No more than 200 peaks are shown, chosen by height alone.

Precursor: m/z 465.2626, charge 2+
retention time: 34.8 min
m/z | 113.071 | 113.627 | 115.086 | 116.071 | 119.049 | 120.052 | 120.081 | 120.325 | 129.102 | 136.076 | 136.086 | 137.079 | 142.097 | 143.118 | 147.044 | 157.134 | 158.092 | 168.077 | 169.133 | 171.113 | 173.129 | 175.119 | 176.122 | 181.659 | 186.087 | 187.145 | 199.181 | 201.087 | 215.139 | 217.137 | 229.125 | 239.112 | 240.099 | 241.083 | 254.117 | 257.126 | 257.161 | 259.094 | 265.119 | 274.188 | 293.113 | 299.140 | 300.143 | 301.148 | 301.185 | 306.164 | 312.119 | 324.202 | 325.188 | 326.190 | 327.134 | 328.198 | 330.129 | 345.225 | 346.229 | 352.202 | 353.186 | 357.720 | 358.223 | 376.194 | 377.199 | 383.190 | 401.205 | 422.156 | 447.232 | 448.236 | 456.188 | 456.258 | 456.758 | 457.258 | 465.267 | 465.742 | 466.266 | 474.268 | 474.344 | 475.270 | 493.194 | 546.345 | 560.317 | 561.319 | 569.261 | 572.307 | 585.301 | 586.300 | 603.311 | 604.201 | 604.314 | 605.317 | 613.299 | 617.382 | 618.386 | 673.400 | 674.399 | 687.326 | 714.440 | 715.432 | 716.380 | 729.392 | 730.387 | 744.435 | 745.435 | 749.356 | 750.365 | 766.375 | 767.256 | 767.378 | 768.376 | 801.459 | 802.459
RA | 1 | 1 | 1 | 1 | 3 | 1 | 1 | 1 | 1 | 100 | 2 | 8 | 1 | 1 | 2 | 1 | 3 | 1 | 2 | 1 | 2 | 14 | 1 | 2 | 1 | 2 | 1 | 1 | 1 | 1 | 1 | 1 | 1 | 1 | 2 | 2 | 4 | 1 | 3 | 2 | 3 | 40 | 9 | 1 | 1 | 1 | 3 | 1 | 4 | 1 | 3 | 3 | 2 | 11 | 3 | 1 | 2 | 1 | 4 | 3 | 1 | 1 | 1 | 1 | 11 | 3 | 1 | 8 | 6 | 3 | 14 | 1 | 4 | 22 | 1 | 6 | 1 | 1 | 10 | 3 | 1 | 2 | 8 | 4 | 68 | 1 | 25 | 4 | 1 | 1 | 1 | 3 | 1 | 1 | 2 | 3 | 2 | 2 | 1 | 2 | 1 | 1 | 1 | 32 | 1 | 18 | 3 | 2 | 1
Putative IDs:
  QGAILASGGR	very high, 99%
PTMs: none; Formula: C38H68N14O13; Mass error: +1.7 ppm; Backbone bonds with an ion: 7 of 9; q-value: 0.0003; Protein match: Aspartyl/glutamyl-tRNA(Asn/Gln) amidotransferase subunit B (gatB, P9WN61); Residues: 267-276; Species: Mycobacterium tuberculosis; Precursor neutral mass: 928.511 Da
Matched peaks: a2 = 158.092 | b2-H2O = 168.077 | y1 = 175.119 | y1+i = 176.122 | b2 = 186.087 | b3-H2O = 239.112 | b3-NH3 = 240.099 | b3 = 257.126 | y7-H2O^2 = 328.198 | b4-H2O = 352.202 | b4-NH3 = 353.186 | y4 = 376.194 | y4+i = 377.199 | y5 = 447.232 | y5+i = 448.236 | precursor-H2O^2 = 456.258 | precursor-H2O^2+i = 456.758 | precursor-H2O^2+2i = 457.258 | y6 = 560.317 | y6+i = 561.319 | y7 = 673.400 | y7+i = 674.399 | y8 = 744.435 | y8+i = 745.435 | y9 = 801.459 | y9+i = 802.459
Further peaks fit a co-eluting peptide: YYEEAVR, 2+, precursor 465.22. Ions: y2 = 274.188 | b2 = 327.134 | y3 = 345.225 | y4 = 474.268 | y5 = 603.311 | y6 = 766.375

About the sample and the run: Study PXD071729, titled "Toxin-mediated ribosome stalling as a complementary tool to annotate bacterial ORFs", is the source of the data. The origin of the sample is Mycobacterium tuberculosis H37Rv. Proteolysis was carried out with trypsin. Instrument for these spectra: Orbitrap Eclipse.